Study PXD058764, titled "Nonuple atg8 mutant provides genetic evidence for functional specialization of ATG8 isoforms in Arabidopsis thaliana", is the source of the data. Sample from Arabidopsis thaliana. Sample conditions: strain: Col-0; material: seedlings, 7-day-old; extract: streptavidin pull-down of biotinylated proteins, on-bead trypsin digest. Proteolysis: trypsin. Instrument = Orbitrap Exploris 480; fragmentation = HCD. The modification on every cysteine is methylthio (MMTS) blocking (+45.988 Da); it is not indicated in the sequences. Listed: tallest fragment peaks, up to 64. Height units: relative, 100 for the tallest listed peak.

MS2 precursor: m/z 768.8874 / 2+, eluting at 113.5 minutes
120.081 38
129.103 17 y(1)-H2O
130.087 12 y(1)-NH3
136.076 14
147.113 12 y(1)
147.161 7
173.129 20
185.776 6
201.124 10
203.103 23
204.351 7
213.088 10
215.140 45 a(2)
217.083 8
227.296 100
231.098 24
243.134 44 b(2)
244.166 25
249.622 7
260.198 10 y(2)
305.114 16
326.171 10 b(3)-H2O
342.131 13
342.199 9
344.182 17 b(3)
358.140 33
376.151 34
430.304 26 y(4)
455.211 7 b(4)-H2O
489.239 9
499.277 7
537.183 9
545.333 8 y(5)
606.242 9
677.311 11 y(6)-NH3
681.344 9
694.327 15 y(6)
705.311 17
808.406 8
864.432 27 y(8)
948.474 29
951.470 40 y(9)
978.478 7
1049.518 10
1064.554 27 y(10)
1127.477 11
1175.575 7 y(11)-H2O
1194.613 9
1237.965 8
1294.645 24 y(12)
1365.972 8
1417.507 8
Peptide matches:
  IETELSGICDGILK, probability 99%
Mods: only the fixed ones; Error: +1.8 ppm; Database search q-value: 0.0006; Measured neutral mass: 1535.760 Da; Stretches of unproven order: I1-E2, G7-I8, G11-I12